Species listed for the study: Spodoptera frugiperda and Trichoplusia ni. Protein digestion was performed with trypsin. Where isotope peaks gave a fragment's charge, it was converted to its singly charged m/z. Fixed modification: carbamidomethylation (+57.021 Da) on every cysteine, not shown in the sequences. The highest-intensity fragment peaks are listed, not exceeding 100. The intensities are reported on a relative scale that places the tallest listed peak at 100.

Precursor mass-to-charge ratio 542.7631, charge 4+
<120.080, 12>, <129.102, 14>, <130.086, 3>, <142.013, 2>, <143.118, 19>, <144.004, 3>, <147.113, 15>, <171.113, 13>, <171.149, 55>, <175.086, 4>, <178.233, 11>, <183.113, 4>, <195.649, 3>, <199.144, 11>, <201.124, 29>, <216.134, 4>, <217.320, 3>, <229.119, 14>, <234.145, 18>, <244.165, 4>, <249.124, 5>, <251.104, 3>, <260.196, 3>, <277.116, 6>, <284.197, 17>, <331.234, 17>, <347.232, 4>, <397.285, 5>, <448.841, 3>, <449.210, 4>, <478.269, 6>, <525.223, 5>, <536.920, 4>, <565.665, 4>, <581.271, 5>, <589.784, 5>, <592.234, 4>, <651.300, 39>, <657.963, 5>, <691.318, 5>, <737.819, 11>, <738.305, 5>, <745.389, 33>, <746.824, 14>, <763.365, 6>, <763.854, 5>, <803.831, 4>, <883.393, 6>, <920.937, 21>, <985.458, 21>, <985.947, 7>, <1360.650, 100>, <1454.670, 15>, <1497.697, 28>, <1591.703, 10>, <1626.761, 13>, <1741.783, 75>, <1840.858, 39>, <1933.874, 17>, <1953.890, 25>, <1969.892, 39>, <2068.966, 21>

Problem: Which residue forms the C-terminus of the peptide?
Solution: It is lysine (K).

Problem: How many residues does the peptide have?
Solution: 19 residues long.

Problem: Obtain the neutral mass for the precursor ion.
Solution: In daltons, 2167.023, from (m/z − 1.00728) × 4.

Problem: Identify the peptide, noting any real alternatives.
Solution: VVEVDEHPRPDTNSDMLSK
Confidence: 99%
Close rivals: none in contention

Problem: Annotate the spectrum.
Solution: 129.102 is y1-H2O, 130.086 is y1-NH3, 147.113 is y1, 171.149 is a2, 183.113 is int LS-H2O, 199.144 is b2, 201.124 is int LS, 216.134 is y2-H2O, 229.119 is int VE, 234.145 is y2, 347.232 is y3, 478.269 is y4, 581.271 is y15+++, 920.937 is y16++, 985.458 is y17++, 1360.650 is y12, 1497.697 is y13, 1626.761 is y14, 1741.783 is y15, 1840.858 is y16, 1969.892 is y17, 2068.966 is y18

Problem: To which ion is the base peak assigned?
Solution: That peak, m/z 1360.650, is y12: the last 12 residues (PRPDTNSDMLSK), charge 1+.

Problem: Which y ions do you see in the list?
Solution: y1, y2, y3, y4, y12, y13, y14, y15, y16, y17 and y18.

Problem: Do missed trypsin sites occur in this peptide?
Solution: There are none.

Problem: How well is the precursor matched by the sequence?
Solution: The m/z calculates to 542.7627, so the error is +0.8 ppm.